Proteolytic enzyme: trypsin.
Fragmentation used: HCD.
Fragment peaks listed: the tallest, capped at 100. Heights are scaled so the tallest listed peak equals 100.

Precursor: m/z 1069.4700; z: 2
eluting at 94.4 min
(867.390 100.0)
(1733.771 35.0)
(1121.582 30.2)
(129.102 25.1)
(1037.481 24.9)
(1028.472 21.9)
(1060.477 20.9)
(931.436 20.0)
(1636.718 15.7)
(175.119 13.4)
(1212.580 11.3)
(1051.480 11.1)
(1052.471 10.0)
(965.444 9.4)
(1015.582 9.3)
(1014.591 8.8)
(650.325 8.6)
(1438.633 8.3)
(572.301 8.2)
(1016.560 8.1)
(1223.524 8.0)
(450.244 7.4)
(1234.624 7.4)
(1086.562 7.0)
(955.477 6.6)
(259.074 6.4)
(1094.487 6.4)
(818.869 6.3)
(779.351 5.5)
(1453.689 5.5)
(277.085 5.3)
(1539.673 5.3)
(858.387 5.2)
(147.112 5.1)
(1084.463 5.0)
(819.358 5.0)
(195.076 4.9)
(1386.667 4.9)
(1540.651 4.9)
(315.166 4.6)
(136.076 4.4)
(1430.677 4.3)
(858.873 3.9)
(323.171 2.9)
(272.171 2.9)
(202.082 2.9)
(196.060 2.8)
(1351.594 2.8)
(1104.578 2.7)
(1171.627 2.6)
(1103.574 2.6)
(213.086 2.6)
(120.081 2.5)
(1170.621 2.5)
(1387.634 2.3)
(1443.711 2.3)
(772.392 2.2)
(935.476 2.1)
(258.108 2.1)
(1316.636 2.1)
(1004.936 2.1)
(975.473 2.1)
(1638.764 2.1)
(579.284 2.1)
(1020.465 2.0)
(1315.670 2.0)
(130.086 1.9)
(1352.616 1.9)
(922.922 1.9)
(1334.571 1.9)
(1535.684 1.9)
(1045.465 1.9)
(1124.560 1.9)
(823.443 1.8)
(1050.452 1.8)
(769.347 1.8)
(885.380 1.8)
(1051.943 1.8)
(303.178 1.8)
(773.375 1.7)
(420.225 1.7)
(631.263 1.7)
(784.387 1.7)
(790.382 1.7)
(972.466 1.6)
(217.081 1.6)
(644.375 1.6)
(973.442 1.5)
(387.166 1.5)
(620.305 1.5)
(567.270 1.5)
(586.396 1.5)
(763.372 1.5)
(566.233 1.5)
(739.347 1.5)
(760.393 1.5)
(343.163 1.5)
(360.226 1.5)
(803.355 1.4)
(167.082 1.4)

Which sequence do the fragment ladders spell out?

Since the precursor at m/z 1069.4700 has charge 2+, its neutral mass is 2136.925 Da.

y ladder, starting at 19.018 for water plus a proton, read from the C-terminus:
y1 175.119: +156.101 = R
y2 303.178: +128.059 = Q
y3 450.244: +147.066 = F
y4 579.284: +129.040 = E
y5 650.325: +71.041 = A
y7 965.444: +315.119 = possibly E + W
y8 1094.487: +129.043 = E
y9 1223.524: +129.037 = E
y10 1351.594: +128.070 = Q
y11 1438.633: +87.039 = S
y12 1539.673: +101.040 = T
y13 1636.718: +97.045 = P
y14 1733.771: +97.053 = P
Delta (MH+ - last y): 404.16 = residues left unassigned

Reading, N- to C-terminus: <gap 404.16>PPTSQEE<gap 315.119>AEFQR (unresolved stretches are given as masses).

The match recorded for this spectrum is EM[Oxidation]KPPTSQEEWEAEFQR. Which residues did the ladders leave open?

Gap 404.16 -> EM[Oxidation]K (404.173)
Gap 315.119 -> WE (315.122)
Whole peptide: calculated 2136.942 Da, measured 2136.925.

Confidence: 99%
Fragment ions: 120.081 F immonium; 175.119 y1; 213.086 b2-CH4SO; 258.108 int QE; 259.074 b2-H2O; 277.085 b2; 303.178 y2; 387.166 b3-H2O; 450.244 y3; 579.284 y4; 650.325 y5; 769.347 b7-H2O; 818.869 y13(2+); 858.387 y14-H2O(2+); 858.873 y14-NH3(2+); 867.390 y14(2+); 922.922 y15-NH3(2+); 931.436 y15(2+); 965.444 y7; 1037.481 p-CH4SO(2+); 1060.477 p-H2O(2+); 1094.487 y8; 1223.524 y9; 1334.571 y10-NH3; 1351.594 y10; 1438.633 y11; 1539.673 y12; 1636.718 y13; 1733.771 y14